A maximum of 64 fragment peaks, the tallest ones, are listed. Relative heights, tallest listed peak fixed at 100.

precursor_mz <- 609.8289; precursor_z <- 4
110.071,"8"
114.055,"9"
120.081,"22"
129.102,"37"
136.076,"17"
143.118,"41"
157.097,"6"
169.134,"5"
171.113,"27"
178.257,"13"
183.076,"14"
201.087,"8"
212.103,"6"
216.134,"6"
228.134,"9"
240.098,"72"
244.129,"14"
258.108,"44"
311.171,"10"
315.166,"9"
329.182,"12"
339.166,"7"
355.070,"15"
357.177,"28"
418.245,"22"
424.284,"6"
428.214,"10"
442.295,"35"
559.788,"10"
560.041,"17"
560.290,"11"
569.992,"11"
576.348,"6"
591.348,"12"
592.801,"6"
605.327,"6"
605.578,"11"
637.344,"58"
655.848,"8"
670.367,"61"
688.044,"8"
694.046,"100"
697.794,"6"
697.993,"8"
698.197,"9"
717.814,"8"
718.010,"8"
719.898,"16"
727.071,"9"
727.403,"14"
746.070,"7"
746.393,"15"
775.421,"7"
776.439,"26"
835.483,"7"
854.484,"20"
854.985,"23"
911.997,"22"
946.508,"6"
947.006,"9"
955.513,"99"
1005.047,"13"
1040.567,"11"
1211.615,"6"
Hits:
  (ac)-ASGVAVSDGVIKVFNDMKVRKSS - 99%
Mods: acetylation on the N-terminus
Elemental formula: C105H178N30O34S
Explained intensity: 80%
Bonds covered: 14 of 22
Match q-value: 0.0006
Source protein: Cofilin-1 (CFL1, P23528)
Species: Homo sapiens
Measured neutral mass: 2435.286 Da
Residues whose order the peaks leave open: G9-V10, F14-D16, M17-K18, V19-S23
Ions assigned:
b1+ 114.055
imm. F 120.081
internal-GV-CO 129.102
internal-VA-CO 143.118
internal-GV 157.097
internal-VA 171.113
b2-H2O+ 183.076
b2+ 201.087
internal-KS 216.134
internal-GVA 228.134
b3-H2O+ 240.098
internal-SGV 244.129
b3+ 258.108
internal-SGVA 315.166
a4+ 329.182
b4-H2O+ 339.166
b4+ 357.177
y7++ 418.245
b5+ 428.214
y15+++ 569.992
y5+ 576.348
precursor-H2O++++ 605.327
precursor-NH3++++ 605.578
y17+++ 637.344
y11++ 655.848
y18+++ 670.367
y19+++ 694.046
y12++ 719.898
y20+++ 727.071
y20+++ isotope 727.403
y21+++ 746.070
y13++ 776.439
y7+ 835.483
y15++ 854.484
y15++ isotope 854.985
y16++ 911.997
y17-H2O++ 946.508
y17-NH3++ 947.006
y17++ 955.513
y18++ 1005.047
y19++ 1040.567
y10+ 1211.615

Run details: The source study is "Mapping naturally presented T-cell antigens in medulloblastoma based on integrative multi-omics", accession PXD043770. The sample was prepared from Homo sapiens. Sample conditions: material: brain tumor tissue; clinical group: medulloblastoma; extract: HLA class II immunoprecipitation (Tü39 and L243). Enzyme: none (no digestion step). MS2 spectra: HCD, acquired on Orbitrap Fusion Lumos.